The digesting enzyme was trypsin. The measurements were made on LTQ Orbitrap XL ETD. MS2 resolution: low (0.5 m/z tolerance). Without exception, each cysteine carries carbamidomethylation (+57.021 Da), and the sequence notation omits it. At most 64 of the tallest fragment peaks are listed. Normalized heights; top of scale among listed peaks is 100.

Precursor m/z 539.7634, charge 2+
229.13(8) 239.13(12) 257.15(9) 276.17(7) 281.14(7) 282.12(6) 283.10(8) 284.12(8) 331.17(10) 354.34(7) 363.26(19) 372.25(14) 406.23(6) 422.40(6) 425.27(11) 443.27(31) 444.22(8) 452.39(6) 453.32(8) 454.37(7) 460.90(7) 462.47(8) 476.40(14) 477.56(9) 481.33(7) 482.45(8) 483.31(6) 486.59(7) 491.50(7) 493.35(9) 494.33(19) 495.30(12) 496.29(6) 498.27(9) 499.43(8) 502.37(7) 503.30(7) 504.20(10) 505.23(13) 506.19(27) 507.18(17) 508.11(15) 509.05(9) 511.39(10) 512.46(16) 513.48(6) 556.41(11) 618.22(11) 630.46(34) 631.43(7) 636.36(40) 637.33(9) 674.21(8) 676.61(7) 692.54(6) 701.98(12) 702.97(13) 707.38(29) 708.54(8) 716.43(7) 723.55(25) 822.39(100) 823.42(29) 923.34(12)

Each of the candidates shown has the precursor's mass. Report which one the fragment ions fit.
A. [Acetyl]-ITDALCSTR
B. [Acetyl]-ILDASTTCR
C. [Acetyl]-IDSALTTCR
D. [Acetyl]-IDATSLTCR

A ([Acetyl]-ITDALCSTR).

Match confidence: strong, 90%
Identified fragments: a(2) 229.13, b(2)-H2O 239.13, b(2) 257.15, y(2) 276.17, y(3) 363.26, b(3) 372.25, b(4)-H2O 425.27, b(4) 443.27, b(4) iso1 444.22, y(4)-H2O 505.23, b(5) 556.41, y(5) 636.36, y(5) iso1 637.33, y(6) 707.38, y(6) iso1 708.54, b(6) 716.43, y(7) 822.39, y(7) iso1 823.42, y(8) 923.34